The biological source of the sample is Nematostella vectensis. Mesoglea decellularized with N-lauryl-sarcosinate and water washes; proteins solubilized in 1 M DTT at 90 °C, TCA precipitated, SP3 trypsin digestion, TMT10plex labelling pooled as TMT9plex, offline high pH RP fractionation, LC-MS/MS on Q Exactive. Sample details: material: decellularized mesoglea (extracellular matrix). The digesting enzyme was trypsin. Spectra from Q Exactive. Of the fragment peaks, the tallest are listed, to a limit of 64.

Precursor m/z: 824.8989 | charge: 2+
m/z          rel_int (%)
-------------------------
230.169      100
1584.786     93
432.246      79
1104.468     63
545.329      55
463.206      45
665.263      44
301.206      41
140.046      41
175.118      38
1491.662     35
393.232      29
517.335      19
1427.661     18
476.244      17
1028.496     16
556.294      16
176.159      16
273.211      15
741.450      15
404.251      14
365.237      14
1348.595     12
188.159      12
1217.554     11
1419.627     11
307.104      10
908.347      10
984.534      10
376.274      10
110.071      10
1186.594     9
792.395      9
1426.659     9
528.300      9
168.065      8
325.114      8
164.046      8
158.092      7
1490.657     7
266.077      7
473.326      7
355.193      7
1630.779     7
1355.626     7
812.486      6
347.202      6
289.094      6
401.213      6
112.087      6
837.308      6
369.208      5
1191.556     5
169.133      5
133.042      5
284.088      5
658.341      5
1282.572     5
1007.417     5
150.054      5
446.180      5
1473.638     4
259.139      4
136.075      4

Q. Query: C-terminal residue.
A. Arginine (R)

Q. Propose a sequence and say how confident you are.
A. (tmt)-AMLPVAGDSDC(cam)QR
Confidence: 99%

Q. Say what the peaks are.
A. y1+ 175.118 | y3+ 463.206 | y5+ 665.263 | y7+ 837.308 | y8+ 908.347 | y9+ 1007.417 | y10+ 1104.468 | y11+ 1217.554 | y12+ 1348.595 | b1+ 301.206 | b2+ 432.246 | b3+ 545.329 | b5+ 741.450 | b6+ 812.486 | b8+ 984.534 | b10+ 1186.594 | y1-NH3+ 158.092 | y3-NH3+ 446.180 | a1+ 273.211 | a2+ 404.251 | a3+ 517.335 | internal-C(cam)Q 289.094 | imm. R-NH3 112.087 | imm. C(cam) 133.042 | tag ion 230.169

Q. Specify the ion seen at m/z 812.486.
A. mz=812.486; ion=b6+; description=the first 6 residues (AMLPVA), charge 1+

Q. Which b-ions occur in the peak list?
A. b1, b2, b3, b5, b6, b8 and b10.